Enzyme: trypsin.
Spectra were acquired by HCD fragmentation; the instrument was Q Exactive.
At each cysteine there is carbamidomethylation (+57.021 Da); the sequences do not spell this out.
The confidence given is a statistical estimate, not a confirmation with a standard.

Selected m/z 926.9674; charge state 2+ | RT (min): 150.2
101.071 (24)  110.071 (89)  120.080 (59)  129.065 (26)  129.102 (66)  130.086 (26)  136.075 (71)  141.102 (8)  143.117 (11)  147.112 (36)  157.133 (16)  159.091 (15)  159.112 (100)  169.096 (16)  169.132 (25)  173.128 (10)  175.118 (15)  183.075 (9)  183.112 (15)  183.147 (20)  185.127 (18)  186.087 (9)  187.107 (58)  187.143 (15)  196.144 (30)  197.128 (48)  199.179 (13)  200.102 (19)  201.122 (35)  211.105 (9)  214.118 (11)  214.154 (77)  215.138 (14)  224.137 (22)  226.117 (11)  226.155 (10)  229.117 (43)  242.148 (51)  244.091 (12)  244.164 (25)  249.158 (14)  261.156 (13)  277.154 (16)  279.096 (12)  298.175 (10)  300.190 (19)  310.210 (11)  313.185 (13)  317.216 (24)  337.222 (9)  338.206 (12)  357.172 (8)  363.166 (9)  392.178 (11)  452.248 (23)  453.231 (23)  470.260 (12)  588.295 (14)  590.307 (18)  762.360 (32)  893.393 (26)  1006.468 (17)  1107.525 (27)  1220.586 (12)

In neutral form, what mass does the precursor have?
The neutral mass is 1851.920 Da, from (m/z − 1.00728) × 2.

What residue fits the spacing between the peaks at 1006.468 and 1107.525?
gap=101.057; residue=threonine (T); residue mass=101.048

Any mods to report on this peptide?
Negative.

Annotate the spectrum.
147.112 (y1), 317.216 (y3), 590.307 (y6), 762.360 (y8), 893.393 (y9), 1006.468 (y10), 1107.525 (y11), 242.148 (b2), 470.260 (b4), 129.102 (y1-H2O), 130.086 (y1-NH3), 300.190 (y3-NH3), 224.137 (b2-H2O), 337.222 (b3-H2O), 338.206 (b3-NH3), 452.248 (b4-H2O), 453.231 (b4-NH3), 101.071 (a1), 214.154 (a2), 244.091 (internal-GDA), 392.178 (internal-IDY), 136.075 (imm(Y))

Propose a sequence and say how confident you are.
1. QIIDYLTLMGDASDGIK (99%)

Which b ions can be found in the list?
b2 and b4.

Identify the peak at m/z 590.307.
The signal at m/z 590.307 is annotated y6: the last 6 residues (ASDGIK), charge 1+.

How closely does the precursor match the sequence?
The calculated value is m/z 926.9717, and the resulting error is -4.6 ppm.

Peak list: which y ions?
y1, y3, y6, y8, y9, y10 and y11.